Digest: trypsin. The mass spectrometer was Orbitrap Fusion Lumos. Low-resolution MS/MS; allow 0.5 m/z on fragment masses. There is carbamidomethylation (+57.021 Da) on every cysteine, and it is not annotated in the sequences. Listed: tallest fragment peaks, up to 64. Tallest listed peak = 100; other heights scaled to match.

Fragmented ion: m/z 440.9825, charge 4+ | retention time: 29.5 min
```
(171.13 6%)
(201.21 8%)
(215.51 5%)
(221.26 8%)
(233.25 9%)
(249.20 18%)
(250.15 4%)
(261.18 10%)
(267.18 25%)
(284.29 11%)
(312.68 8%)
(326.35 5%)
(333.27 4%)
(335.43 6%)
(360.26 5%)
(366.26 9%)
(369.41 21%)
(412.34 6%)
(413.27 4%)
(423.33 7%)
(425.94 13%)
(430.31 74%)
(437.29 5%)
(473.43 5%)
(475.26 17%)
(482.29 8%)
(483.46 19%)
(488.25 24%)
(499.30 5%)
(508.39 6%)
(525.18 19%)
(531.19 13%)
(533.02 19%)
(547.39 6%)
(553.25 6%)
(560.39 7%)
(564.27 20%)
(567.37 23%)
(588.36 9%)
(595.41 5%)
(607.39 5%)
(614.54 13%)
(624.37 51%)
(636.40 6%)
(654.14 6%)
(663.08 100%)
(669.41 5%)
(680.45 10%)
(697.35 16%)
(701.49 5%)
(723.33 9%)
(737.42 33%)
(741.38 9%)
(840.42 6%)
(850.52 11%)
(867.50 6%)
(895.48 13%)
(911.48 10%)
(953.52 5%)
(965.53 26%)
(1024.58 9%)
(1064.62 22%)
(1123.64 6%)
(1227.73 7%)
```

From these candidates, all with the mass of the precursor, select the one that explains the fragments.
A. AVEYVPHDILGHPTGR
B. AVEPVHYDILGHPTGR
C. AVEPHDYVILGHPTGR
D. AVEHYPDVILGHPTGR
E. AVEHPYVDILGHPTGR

E, namely AVEHPYVDILGHPTGR. Counting the matched b and y ions gives 19 for A, 19 for B, 21 for C, 23 for D and 27 for E.

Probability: 0.99
Labelled peaks:
y3	333.27
y4	430.31
y5	567.37
y6	624.37
y6^2+	312.68
y7	737.42
y7^2+	369.41
y8	850.52
y8^2+	425.94
y9	965.53
y9^2+	483.46
y10	1064.62
y10^2+	533.02
y11	1227.73
y11^2+	614.54
y12^2+	663.08
y13^3+	488.25
y14^3+	531.19
y15^3+	564.27
b2	171.13
b4	437.29
b6	697.35
b8	911.48
b9	1024.58
y4-18	412.34
y6-17	607.39
b10-18^2+	560.39
a6	669.41
y5^2+ or y8^3+	284.29